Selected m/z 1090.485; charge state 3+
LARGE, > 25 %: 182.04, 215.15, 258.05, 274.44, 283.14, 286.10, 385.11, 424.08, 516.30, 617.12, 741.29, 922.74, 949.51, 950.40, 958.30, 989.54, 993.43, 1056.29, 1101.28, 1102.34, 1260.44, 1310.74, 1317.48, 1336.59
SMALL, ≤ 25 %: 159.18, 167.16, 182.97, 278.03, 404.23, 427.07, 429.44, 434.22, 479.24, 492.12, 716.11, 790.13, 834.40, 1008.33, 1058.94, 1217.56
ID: (+57.02)-VEVYYDGQWGTVC(+57.02)DDDFTIHAAHVVC(+57.02)R
Confidence in the match: outside chance
Competing matches: VE(+57.02)VYYDGQWGTVC(+57.02)DDDFTIHAAHVVC(+57.02)R (outside chance)
The peaks do not settle the modification site.
Neutral mass: 3268.433 Da
Explained peaks for the first candidate:
ion	m/z
immonium W	159.18
a_2	258.05
b_2	286.10
b_3	385.11
y_3	434.22
y_4-NH3	516.30
y_6	741.29
b_15++	922.74
y_8	949.51
y_8 isotope	950.40
y_16++	958.30
b_8-H2O	993.43
y_17++	1008.33
y_11	1310.74

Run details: The enzyme used for digestion was trypsin. Acquired with HCD fragmentation. Fragment masses are of low resolution, good to about 0.5 m/z.